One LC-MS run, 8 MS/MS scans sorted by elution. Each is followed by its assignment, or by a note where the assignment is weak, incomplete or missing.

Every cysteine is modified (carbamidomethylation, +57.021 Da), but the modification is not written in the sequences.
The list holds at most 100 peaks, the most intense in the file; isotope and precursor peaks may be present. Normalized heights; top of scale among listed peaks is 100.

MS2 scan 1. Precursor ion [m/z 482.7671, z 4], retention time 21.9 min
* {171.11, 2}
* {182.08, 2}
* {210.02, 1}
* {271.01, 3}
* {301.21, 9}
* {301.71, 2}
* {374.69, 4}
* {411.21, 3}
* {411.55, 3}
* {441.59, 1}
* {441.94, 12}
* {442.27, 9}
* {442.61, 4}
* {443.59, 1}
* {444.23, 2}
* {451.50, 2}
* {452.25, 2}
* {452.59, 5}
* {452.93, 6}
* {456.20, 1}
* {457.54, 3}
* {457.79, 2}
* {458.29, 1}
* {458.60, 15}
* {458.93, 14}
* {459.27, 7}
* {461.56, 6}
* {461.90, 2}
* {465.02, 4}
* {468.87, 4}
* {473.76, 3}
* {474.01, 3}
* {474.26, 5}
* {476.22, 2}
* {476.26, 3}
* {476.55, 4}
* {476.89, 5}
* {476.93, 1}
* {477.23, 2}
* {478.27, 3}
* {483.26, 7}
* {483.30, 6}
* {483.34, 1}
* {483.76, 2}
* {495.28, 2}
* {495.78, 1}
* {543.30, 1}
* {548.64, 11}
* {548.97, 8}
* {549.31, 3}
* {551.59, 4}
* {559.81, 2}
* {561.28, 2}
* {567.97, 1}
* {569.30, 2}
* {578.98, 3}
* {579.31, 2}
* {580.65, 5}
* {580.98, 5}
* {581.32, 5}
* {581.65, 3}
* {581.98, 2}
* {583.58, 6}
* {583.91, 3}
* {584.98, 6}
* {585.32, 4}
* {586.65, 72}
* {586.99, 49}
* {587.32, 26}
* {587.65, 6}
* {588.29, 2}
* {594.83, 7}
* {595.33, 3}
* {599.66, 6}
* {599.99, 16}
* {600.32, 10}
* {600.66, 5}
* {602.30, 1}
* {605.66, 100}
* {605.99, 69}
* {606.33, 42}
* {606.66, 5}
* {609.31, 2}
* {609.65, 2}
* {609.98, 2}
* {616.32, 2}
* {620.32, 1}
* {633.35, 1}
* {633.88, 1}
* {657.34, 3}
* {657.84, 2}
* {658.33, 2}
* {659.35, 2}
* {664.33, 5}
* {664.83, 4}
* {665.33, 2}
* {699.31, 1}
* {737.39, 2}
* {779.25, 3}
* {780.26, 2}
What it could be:
1. LGNGRLEAQCIDGKKRL (prob. 0.99)
Explained intensity: 61%
Protein: Uncharacterized protein (CHLRE_02g103550v5, A8I4H4)
Organism: Chlamydomonas reinhardtii
Cleavage: one end was not made by the enzyme
Residues whose order the peaks leave open: G4-L6, A8-Q9, C10-D12, G13-R16
Assigned peaks:
171.11: b2
301.21: y5++
301.71: y5++ 13C
478.27: precursor-H2O++++
495.28: y8++
495.78: y8++ 13C
548.64: y14+++
548.97: y14+++ 13C
549.31: y14+++ 13C2
586.65: y15+++
586.99: y15+++ 13C
587.32: y15+++ 13C2
587.65: y15+++ 13C3
594.83: y10++
595.33: y10++ 13C
599.66: b16+++
605.66: y16+++
605.99: y16+++ 13C
606.33: y16+++ 13C2
606.66: y16+++ 13C3
659.35: y11++
664.33: b12++
664.83: b12++ 13C
665.33: b12++ 13C2

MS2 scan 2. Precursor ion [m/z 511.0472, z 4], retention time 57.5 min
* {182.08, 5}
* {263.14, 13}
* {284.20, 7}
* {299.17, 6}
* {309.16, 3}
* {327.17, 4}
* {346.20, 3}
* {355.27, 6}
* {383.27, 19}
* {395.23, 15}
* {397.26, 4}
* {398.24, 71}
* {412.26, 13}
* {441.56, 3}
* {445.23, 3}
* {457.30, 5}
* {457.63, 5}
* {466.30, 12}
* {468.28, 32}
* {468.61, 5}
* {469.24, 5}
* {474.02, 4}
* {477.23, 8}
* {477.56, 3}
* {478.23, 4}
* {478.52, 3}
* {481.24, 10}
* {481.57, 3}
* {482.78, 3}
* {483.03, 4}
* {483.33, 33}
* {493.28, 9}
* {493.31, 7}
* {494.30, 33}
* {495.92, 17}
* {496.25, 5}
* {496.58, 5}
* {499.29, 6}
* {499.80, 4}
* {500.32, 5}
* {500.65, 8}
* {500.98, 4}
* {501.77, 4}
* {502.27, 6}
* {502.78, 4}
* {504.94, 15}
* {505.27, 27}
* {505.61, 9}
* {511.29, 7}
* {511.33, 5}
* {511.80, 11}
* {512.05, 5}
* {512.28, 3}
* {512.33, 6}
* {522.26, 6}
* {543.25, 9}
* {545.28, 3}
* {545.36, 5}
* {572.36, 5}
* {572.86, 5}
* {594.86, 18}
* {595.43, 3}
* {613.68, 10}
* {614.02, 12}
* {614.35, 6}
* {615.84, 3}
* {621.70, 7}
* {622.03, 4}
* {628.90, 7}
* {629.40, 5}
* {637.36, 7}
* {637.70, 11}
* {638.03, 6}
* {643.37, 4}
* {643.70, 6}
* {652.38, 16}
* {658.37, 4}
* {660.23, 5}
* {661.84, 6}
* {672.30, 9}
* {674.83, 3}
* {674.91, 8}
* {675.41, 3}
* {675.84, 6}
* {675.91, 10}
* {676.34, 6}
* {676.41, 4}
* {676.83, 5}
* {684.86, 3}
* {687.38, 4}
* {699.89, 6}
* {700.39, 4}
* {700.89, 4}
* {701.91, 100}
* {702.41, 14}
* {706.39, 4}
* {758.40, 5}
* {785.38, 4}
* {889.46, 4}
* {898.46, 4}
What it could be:
1. RADAEELLKENVKITKAL (prob. 0.90)
Explained intensity: 17%
Cleavage: one end was not made by the enzyme
Residues whose order the peaks leave open: R1-E5, K9-V12, I14-K16
Assigned peaks:
457.30: y12+++
457.63: y12+++ 13C
500.32: y13+++
505.27: b9-NH3++
543.25: b5
545.36: y5
572.36: y10++
572.86: y10++ 13C
613.68: b16+++
614.02: b16+++ 13C
614.35: b16+++ 13C2
628.90: y11++
629.40: y11++ 13C
637.36: b17+++
637.70: b17+++ 13C
638.03: b17+++ 13C2
672.30: b6
684.86: b12++
785.38: b7
898.46: b8

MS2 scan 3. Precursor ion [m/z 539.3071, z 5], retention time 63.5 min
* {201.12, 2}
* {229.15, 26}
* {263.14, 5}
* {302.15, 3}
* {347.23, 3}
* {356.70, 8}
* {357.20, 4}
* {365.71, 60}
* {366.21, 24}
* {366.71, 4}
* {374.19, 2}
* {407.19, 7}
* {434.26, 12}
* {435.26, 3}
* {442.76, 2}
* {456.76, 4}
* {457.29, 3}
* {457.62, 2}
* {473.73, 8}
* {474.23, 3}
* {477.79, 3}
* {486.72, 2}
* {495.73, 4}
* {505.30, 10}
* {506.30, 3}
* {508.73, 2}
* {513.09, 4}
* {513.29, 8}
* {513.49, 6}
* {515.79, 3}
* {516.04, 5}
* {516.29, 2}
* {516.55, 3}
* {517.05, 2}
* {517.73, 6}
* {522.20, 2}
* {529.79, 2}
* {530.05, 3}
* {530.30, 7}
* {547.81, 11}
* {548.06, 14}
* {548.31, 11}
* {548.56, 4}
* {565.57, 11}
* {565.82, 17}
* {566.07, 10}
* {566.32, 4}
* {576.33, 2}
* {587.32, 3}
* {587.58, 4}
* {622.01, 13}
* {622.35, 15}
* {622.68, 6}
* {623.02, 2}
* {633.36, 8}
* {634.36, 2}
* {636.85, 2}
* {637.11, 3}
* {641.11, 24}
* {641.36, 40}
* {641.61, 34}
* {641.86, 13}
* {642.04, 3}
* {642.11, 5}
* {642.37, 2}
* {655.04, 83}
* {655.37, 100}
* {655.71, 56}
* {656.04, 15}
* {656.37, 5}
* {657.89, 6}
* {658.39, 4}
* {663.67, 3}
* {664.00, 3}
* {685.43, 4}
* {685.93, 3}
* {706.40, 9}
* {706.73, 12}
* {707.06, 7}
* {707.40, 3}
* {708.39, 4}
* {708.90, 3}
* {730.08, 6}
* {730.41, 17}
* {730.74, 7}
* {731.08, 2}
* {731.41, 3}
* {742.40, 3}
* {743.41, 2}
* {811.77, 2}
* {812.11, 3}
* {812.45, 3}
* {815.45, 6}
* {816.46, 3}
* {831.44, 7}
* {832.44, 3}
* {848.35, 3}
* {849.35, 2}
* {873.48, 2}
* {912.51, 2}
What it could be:
1. LIDIRAIREKEASGVPDVPGAASSKL (prob. 0.90)
Explained intensity: 54%
Cleavage: one end was not made by the enzyme
Residues whose order the peaks leave open: L1-D17, K25-L26
Assigned peaks:
347.23: y3
356.70: y8-H2O++
357.20: y8-H2O++ 13C
365.71: y8++
366.21: y8++ 13C
366.71: y8++ 13C2
434.26: y4
435.26: y4 13C
505.30: y5
506.30: y5 13C
576.33: y6
622.01: b17+++
622.35: b17+++ 13C
622.68: b17+++ 13C2
623.02: b17+++ 13C3
633.36: y7
634.36: y7 13C
655.04: b18+++
655.37: b18+++ 13C
655.71: b18+++ 13C2
656.04: b18+++ 13C3
706.40: b20+++
706.73: b20+++ 13C
707.06: b20+++ 13C2
707.40: b20+++ 13C3
730.08: b21+++
730.41: y8
731.41: y8 13C
811.77: b24+++
812.11: b24+++ 13C
812.45: b24+++ 13C2

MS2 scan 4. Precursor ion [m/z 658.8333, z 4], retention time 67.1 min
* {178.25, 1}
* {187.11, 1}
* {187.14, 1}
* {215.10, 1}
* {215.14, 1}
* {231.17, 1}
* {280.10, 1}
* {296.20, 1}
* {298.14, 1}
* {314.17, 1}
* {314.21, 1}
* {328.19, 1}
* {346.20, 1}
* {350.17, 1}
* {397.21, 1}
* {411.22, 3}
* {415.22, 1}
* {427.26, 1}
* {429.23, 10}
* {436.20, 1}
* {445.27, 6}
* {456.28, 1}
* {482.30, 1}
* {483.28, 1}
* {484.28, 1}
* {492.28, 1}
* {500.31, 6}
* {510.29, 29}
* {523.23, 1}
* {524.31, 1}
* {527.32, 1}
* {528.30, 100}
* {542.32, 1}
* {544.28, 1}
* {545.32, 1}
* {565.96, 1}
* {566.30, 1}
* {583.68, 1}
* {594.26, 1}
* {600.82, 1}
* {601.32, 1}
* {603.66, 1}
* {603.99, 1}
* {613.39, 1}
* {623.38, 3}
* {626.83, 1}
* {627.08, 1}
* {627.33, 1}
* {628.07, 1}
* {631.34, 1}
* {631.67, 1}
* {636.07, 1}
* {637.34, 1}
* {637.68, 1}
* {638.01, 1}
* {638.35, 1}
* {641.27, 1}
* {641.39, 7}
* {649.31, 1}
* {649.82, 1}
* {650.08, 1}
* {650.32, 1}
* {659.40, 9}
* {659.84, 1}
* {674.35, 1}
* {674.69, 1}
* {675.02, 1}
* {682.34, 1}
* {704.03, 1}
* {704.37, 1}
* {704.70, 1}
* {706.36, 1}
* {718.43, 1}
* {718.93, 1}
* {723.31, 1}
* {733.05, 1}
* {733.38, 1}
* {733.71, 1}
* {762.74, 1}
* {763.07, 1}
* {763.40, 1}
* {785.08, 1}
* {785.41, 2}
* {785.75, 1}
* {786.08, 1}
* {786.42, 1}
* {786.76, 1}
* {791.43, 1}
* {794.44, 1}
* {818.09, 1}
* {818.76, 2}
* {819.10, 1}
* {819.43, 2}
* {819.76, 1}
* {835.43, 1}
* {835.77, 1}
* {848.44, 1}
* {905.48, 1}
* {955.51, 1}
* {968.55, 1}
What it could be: no peptide assigned

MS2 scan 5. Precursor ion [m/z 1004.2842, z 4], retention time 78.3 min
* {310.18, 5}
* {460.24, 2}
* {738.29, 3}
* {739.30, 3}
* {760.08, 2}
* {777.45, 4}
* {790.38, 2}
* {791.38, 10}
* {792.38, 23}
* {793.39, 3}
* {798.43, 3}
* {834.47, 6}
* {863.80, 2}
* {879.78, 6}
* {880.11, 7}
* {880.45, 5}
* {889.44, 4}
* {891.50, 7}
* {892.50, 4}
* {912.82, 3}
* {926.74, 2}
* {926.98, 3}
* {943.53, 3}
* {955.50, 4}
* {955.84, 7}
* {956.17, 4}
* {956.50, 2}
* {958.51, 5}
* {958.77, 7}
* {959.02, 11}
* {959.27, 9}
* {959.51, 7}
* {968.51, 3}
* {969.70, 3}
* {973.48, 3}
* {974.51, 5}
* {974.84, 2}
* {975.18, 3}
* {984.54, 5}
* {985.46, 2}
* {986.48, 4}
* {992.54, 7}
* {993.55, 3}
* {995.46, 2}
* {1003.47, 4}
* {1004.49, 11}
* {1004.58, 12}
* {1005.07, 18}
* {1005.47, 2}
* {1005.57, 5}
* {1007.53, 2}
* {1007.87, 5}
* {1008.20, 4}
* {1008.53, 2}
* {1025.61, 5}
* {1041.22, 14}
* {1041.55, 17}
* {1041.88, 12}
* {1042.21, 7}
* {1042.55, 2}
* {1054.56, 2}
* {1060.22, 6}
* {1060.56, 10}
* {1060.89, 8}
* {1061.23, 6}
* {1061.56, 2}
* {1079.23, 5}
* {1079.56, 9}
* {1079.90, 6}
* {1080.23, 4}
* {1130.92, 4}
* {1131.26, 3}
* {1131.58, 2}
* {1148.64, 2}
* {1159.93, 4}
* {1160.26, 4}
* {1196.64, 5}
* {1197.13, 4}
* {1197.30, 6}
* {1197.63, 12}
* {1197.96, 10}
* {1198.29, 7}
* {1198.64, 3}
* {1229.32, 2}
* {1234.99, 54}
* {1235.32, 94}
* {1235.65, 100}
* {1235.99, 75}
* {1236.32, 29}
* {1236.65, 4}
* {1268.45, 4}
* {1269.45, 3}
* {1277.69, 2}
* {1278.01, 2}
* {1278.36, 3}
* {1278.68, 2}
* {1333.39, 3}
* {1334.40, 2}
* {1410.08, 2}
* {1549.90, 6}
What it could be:
1. ITGQRKDQSPGTRTEVPVVQVDPVFEGVTGGPGSLIKY isolated at M+2 (prob. 0.90)
Explained intensity: 65%
Residues whose order the peaks leave open: I1-D22, P23-F25, P32-L35, K37-Y38
Assigned peaks:
310.18: y2
777.45: y7
834.47: y8
891.50: y9
892.50: y9 13C
955.50: b26+++
955.84: b26+++ 13C
956.17: b26+++ 13C2
956.50: b26+++ 13C3
974.51: b27+++
974.84: b27+++ 13C
975.18: b27+++ 13C2
992.54: y10
993.55: y10 13C
1007.53: b28+++
1007.87: b28+++ 13C
1008.20: b28+++ 13C2
1008.53: b28+++ 13C3
1041.22: b29+++
1041.55: b29+++ 13C
1041.88: b29+++ 13C2
1042.21: b29+++ 13C3
1060.22: b30+++
1060.56: b30+++ 13C
1060.89: b30+++ 13C2
1061.23: b30+++ 13C3
1079.23: b31+++
1079.56: b31+++ 13C
1079.90: b31+++ 13C2
1080.23: b31+++ 13C3
1148.64: y12
1196.64: b22++
1197.13: b22++ 13C
1197.30: b35+++
1197.63: b35+++ 13C
1197.96: b35+++ 13C2
1198.29: b35+++ 13C3
1234.99: b36+++
1235.32: b36+++ 13C
1235.65: b36+++ 13C2
1235.99: b36+++ 13C3
1277.69: y13
1278.68: y13 13C

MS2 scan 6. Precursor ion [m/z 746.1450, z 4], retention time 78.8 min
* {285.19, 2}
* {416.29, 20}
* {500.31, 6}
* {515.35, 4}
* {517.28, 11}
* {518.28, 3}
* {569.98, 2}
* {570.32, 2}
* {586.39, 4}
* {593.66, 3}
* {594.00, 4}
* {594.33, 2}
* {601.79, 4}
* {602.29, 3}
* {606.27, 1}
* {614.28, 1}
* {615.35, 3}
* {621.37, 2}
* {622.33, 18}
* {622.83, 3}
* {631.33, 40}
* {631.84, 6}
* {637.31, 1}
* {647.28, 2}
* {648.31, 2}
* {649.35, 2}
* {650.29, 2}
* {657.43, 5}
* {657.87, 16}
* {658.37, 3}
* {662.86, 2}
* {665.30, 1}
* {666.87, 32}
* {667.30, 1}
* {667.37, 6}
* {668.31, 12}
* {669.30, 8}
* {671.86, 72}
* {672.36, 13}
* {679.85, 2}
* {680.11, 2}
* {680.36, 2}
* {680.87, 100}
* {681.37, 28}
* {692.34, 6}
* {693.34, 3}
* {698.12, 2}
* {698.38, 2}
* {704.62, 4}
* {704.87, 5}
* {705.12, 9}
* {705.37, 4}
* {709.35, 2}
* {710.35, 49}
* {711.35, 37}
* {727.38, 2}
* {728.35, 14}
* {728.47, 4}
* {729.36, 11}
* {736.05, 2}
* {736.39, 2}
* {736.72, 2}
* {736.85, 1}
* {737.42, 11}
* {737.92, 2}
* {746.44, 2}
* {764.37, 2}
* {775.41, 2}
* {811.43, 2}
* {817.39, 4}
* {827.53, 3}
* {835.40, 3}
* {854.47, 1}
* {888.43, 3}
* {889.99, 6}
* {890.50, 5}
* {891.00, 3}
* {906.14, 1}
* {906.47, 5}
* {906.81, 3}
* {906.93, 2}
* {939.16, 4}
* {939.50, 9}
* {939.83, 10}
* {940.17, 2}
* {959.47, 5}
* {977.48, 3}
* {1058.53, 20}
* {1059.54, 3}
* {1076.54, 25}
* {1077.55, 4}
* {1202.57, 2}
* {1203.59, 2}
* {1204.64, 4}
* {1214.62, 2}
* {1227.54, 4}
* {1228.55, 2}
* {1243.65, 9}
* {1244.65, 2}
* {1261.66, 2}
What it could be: none found

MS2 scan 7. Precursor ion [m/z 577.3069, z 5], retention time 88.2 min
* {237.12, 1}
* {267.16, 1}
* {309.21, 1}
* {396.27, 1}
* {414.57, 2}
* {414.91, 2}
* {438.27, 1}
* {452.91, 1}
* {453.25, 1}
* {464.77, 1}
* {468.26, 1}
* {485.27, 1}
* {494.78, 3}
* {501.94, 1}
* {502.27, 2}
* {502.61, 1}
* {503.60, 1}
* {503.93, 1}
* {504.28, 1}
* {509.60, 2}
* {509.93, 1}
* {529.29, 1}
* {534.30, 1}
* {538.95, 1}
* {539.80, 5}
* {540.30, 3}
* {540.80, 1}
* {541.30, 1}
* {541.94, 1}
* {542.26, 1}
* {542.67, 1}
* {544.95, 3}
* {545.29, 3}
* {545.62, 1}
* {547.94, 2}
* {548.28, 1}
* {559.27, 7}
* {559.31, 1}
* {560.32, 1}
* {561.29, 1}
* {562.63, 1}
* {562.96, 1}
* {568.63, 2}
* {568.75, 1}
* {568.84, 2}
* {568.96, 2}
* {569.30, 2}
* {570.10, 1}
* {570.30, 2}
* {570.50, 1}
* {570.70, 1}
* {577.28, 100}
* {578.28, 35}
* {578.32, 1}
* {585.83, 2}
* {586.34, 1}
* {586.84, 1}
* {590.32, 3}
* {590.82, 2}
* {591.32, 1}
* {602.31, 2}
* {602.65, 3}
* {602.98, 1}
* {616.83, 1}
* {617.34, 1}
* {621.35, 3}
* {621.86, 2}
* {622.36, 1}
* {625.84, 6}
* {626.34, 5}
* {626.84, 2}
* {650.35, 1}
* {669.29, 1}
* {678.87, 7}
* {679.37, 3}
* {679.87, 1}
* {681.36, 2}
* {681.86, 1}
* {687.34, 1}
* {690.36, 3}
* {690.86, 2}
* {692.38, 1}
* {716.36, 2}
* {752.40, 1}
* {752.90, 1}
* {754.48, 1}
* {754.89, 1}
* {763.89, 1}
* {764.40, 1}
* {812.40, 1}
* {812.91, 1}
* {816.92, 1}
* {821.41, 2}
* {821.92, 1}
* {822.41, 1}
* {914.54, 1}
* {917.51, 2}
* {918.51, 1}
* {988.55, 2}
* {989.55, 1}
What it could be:
1. HGLPPGVKAAELADFEATGVEDVIKRY (prob. 0.98)
Explained intensity: 35%
Protein: Uncharacterized protein (CHLRE_10g439900v5, A0A2K3DAF7)
Organism: Chlamydomonas reinhardtii
Cleavage: one end was not made by the enzyme
Residues whose order the peaks leave open: H1-A10, G19-Y27
Assigned peaks:
414.57: b13+++
414.91: b13+++ 13C
452.91: b14+++
453.25: b14+++ 13C
464.77: b10++
501.94: b15+++
502.27: b15+++ 13C
502.61: b15+++ 13C2
509.60: y13+++
509.93: y13+++ 13C
529.29: b11++
539.80: y9++
540.30: y9++ 13C
540.80: y9++ 13C2
541.30: y9++ 13C3
544.95: b16+++
545.29: b16+++ 13C
545.62: b16+++ 13C2
547.94: y14+++
548.28: y14+++ 13C
568.63: b17+++
568.96: b17+++ 13C
585.83: b12++
586.34: b12++ 13C
586.84: b12++ 13C2
590.32: y10++
590.82: y10++ 13C
591.32: y10++ 13C2
602.31: b18+++
602.65: b18+++ 13C
602.98: b18+++ 13C2
616.83: y11-H2O++
617.34: y11-H2O++ 13C
621.35: b13++
621.86: b13++ 13C
622.36: b13++ 13C2
625.84: y11++
626.34: y11++ 13C
626.84: y11++ 13C2
678.87: b14++
679.37: b14++ 13C
679.87: b14++ 13C2
681.36: y12-H2O++
681.86: y12-H2O++ 13C
690.36: y12++
690.86: y12++ 13C
752.40: b15++
752.90: b15++ 13C
754.89: y13-H2O++
763.89: y13++
764.40: y13++ 13C
812.40: y14-H2O++
812.91: y14-H2O++ 13C
816.92: b16++
821.41: y14++
821.92: y14++ 13C
822.41: y14++ 13C2

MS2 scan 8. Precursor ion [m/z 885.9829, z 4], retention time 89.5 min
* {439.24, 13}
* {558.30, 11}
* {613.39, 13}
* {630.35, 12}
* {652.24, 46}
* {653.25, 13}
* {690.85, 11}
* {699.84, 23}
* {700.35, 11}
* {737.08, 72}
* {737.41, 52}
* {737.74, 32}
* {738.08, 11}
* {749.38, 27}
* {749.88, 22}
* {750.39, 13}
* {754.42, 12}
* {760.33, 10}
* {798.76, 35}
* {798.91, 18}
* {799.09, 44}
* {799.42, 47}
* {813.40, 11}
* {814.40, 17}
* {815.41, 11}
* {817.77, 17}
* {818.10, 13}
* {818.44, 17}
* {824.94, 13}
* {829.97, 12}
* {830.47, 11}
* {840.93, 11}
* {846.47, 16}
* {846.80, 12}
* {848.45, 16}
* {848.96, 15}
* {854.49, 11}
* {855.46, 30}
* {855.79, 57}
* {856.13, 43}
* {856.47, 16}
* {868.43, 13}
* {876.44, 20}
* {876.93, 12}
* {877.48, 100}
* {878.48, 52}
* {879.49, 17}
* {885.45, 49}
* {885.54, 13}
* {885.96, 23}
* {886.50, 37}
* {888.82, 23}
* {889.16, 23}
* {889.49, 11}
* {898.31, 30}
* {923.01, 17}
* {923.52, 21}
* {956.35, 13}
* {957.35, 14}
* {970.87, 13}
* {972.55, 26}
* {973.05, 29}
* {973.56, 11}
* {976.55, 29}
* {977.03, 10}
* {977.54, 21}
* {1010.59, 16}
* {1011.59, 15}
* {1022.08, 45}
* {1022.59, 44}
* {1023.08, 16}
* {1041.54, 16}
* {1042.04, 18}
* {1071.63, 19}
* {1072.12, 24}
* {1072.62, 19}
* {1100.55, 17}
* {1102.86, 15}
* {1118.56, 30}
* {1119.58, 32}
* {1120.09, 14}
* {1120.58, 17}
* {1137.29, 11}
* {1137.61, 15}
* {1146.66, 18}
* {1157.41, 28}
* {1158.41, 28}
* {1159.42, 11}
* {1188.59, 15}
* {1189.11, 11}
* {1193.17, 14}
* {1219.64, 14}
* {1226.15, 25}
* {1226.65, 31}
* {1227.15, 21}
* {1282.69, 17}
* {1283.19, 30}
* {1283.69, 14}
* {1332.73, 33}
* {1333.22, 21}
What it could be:
1. TGTVTAVPDKDAGGGAVVVSVAEGVRGIVPPLHATEL isolated at M+1 (prob. 0.99)
Explained intensity: 53%
Protein: S1 motif domain-containing protein (CHLRE_10g428750v5, A0A2K3D9Q2)
Organism: Chlamydomonas reinhardtii
Residues whose order the peaks leave open: T1-V7, P8-A16, G24-V25, P30-L37
Assigned peaks:
439.24: y8++
630.35: b7
690.85: b16-H2O++
699.84: b16++
749.38: b17++
749.88: b17++ 13C
750.39: b17++ 13C2
798.76: b26+++
798.91: b18++
799.09: b26+++ 13C
799.42: b26+++ 13C2
817.77: b27+++
818.10: b27+++ 13C
829.97: y16++
830.47: y16++ 13C
848.45: b19++
848.96: b19++ 13C
855.46: b28+++
855.79: b28+++ 13C
856.13: b28+++ 13C2
877.48: y8
878.48: y8 13C
879.49: y17++
923.01: y18++
923.52: y18++ 13C
970.87: y30+++
972.55: y19++
973.05: y19++ 13C
973.56: y19++ 13C2
976.55: y9
977.03: b22++
1022.08: y20++
1022.59: y20++ 13C
1023.08: y20++ 13C2
1041.54: b23++
1042.04: b23++ 13C
1071.63: y21++
1072.12: y21++ 13C
1072.62: y21++ 13C2
1119.58: b25++
1146.66: y11
1226.15: b27++
1226.65: b27++ 13C
1227.15: b27++ 13C2
1282.69: b28++
1283.19: b28++ 13C
1283.69: b28++ 13C2

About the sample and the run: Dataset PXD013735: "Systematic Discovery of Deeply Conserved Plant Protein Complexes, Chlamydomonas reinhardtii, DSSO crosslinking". This sample is of Chlamydomonas reinhardtii origin. Protein digestion was performed with chymotrypsin. Instrument and fragmentation method: Orbitrap Fusion Lumos, CID.